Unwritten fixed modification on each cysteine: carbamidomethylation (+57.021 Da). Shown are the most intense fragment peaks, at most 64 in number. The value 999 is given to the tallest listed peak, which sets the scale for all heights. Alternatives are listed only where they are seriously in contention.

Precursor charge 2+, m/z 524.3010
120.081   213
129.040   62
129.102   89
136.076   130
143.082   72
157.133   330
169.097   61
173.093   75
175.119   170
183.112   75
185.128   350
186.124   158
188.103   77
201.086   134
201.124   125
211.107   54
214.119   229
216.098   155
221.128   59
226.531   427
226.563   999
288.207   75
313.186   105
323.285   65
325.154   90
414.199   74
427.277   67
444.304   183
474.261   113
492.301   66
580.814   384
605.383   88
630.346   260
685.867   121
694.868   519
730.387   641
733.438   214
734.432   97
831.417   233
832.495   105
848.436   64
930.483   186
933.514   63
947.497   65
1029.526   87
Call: NTVQLFGLR [0.90]
Molecular formula: C47H78N14O13
Calculated mass: 1046.5873 Da
Share of listed intensity explained: 15%
Bond coverage: 6 of 8
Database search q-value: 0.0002
Stretches of unproven order: N1-T2, F6-G7
Fragment matches:
120.081	imm F
175.119	y1
188.103	a2
216.098	b2
288.207	y2
492.301	y4
605.383	y5
733.438	y6
832.495	y7

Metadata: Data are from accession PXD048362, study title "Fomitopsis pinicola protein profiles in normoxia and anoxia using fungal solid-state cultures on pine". This one is from Fomitopsis pinicola. enzyme=trypsin. Spectra from Orbitrap Exploris 480.